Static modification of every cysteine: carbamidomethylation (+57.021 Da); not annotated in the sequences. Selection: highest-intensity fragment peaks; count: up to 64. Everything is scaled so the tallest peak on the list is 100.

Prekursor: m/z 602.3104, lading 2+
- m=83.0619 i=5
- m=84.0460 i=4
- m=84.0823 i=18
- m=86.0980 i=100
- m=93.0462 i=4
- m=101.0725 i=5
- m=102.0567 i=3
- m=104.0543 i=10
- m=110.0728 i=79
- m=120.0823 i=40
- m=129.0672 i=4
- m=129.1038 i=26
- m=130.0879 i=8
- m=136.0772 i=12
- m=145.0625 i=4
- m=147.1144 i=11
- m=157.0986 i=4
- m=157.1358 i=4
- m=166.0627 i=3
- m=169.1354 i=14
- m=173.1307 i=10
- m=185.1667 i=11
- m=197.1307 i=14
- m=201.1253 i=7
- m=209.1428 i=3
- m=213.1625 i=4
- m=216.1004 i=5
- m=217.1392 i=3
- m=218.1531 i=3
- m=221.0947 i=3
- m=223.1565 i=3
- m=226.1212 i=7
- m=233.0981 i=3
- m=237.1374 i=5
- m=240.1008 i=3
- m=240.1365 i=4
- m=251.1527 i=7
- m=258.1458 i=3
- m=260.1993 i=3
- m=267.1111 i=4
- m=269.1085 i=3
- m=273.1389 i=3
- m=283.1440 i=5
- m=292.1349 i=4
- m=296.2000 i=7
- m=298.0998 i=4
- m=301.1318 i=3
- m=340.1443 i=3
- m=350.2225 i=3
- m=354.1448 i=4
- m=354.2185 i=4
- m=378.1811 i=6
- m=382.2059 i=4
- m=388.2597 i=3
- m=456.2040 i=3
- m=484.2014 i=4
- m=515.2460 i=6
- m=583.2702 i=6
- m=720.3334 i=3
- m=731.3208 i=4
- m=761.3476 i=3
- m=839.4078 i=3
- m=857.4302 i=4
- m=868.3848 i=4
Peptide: no peptide assigned

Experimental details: Organism of origin: Borreliella burgdorferi. Conditions of this sample: strain: B31; time: stationary phase; method: Q Exactive.